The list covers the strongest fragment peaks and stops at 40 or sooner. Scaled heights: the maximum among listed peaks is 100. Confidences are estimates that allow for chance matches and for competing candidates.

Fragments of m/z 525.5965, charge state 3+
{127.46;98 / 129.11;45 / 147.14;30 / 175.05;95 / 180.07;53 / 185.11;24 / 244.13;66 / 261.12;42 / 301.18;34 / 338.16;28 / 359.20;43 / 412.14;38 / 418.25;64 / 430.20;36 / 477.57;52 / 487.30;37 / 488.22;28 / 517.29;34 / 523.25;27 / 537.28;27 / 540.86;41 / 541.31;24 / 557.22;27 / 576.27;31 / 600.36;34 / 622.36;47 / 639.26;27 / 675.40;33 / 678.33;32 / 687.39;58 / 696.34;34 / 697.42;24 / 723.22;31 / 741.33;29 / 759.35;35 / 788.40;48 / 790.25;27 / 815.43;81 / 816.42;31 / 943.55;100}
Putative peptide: AMEYHQQSLQIAR
Certainty: almost certain, 99%
Chemical formula: C67H107N21O21S
Calculated mass: 1573.7671 Da
Error: +0.4 ppm
Matched intensity: 42%
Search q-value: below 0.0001
Protein: Tetratricopeptide TPR_2 (Tery_2811, Q110T7)
Species: Trichodesmium erythraeum
Order not shown by the fragments: A1-E3, I11-R13
Annotated peaks: y3 (359.20); y3^2 (180.07); y4 (487.30); y4^2 (244.13); y5 (600.36); y6 (687.39); y7 (815.43); y8 (943.55); y9^2 (540.86); y10^2 (622.36); b2-H2O (185.11); y1 or a2 (175.05); y7 iso1 (816.42)

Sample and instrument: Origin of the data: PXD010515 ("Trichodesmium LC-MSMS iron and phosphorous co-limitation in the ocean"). Sample from Trichodesmium erythraeum IMS101. Digested with trypsin. Recorded on Orbitrap Fusion. Fragments were measured at unit resolution, so match them within 0.5 m/z.